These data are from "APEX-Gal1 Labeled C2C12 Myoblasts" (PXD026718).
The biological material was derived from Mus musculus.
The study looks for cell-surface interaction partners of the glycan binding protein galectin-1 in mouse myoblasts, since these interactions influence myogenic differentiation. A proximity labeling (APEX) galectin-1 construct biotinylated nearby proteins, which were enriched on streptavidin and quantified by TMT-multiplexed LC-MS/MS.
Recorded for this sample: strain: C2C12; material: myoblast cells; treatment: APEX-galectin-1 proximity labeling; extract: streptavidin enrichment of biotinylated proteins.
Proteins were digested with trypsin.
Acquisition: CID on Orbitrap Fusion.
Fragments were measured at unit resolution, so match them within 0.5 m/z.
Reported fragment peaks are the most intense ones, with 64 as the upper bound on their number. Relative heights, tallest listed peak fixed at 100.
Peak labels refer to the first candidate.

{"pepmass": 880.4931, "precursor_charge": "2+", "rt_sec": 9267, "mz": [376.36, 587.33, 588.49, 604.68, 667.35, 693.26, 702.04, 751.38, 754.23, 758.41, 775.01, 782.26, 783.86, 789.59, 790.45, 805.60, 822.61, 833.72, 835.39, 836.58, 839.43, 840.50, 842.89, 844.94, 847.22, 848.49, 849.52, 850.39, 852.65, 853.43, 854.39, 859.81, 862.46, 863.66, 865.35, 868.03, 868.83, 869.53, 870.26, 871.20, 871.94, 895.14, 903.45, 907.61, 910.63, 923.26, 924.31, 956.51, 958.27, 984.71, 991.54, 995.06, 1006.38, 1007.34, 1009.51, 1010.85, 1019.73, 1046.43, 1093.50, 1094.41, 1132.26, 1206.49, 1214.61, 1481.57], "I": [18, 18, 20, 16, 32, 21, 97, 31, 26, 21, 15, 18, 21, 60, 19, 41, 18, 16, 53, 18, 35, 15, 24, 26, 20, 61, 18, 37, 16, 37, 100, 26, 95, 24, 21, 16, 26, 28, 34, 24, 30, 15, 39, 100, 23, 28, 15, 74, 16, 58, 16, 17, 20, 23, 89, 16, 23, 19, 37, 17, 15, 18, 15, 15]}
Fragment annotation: 376.36 y1; 751.38 y4; 850.39 y5; 907.61 y6; 1093.50 y8; 702.04 y11^2; 667.35 b6; 754.23 b7; 853.43 b8; 1009.51 b10; 587.33 y3-17; 835.39 b8-18; 991.54 b10-18; 871.94 precursor-18^2; 836.58 b8-18 iso1; 1094.41 y8 iso1
Rank 1: DLEPVLSVGVFNNK[TMT6plex] [secure]
PTMs: a TMT 6/10/11-plex tag on K14
Molecular formula: C77[13C]4H131N18[15N]O24
Error: -0.1 ppm
Backbone bonds with an ion: 7 of 13
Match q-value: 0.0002
Species: Mus musculus
Observed mass: 1758.972 Da